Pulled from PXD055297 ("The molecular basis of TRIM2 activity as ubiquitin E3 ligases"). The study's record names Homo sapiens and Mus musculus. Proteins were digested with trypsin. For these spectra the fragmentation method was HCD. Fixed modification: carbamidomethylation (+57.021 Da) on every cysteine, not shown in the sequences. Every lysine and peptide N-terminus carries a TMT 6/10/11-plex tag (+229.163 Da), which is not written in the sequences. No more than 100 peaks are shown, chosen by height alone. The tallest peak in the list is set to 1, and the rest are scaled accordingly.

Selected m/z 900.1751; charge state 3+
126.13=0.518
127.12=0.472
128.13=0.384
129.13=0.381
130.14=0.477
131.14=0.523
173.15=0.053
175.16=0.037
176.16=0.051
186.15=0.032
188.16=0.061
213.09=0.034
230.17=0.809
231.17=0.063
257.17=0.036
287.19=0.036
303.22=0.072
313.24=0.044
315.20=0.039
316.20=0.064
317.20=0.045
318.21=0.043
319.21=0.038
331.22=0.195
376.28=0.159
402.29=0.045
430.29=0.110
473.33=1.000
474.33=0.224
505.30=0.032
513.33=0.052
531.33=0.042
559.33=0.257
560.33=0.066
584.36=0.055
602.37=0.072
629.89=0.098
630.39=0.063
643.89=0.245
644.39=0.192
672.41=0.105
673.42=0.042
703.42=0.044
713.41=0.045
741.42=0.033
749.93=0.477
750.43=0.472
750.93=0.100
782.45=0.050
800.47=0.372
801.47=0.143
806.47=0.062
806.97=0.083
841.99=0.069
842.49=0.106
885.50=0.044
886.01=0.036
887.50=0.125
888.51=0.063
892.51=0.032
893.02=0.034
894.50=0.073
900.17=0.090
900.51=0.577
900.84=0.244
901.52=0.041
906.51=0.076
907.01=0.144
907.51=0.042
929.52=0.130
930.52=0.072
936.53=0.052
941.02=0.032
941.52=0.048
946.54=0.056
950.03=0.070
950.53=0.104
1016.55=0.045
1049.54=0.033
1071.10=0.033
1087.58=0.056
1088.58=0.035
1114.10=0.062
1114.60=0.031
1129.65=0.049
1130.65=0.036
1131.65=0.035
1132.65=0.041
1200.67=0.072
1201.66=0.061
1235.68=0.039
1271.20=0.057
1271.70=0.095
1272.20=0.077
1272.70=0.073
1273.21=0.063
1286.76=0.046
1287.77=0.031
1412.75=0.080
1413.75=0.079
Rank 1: TVELQEKPDLAESPTEPK
Conf.: confident, 99%
Modified residues: only the fixed ones
Chemical formula: C111[13C]12H203N24[15N]3O39
Error: -0.4 ppm
Matched intensity: 79%
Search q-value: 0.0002
From protein: Ribosomal RNA-processing protein 7 homolog A (Rrp7a, Q9D1C9)
Species: Mus musculus
Residues whose order the peaks leave open: P8-D9
Annotated peaks: y2 (473.33), intact tag (230.17), tag reporter (131.14), tag reporter (126.13), tag reporter (130.14), b9^2+ (749.93), b9^2+ M+1 (750.43), tag reporter (127.12), tag reporter (128.13), tag reporter (129.13), b5 (800.47), b3 (559.33), b7^2+ (643.89), y2 M+1 (474.33), b1 (331.22), b7^2+ M+1 (644.39), y1 (376.28), b12^2+ M+1 (907.01), b5 M+1 (801.47), b6 (929.52), y6 (887.50), b2 (430.29), b11^2+ M+1 (842.49), b4 (672.41), b13^2+ M+1 (950.53), b9^2+ M+2 (750.93), precursor^3+ (900.17), b10^2+ M+1 (806.97), y11 (1412.75), y11 M+1 (1413.75), b12^2+ (906.51), precursor-NH3^3+ (894.50), a1 (303.22), b6 M+1 (930.52), y3 (602.37), y9 (1200.67), b13^2+ (950.03), b11^2+ (841.99), b3 M+1 (560.33), y6 M+1 (888.51), intact tag M+1 (231.17), b10^2+ (806.47), y9 M+1 (1201.66), y8 (1087.58), y3-H2O (584.36), b13-H2O^2+ M+1 (941.52), b7 (1286.76), y7 (1016.55), a2 (402.29), y4 (703.42), y12^2+ (885.50), b12^2+ M+2 (907.51), a3 (531.33), b4 M+1 (673.42), a6 (901.52), y12^2+ M+1 (886.01), y8 M+1 (1088.58), internal-PD (213.09), b9-NH3^2+ (741.42), b13-H2O^2+ (941.02), b7 M+1 (1287.77)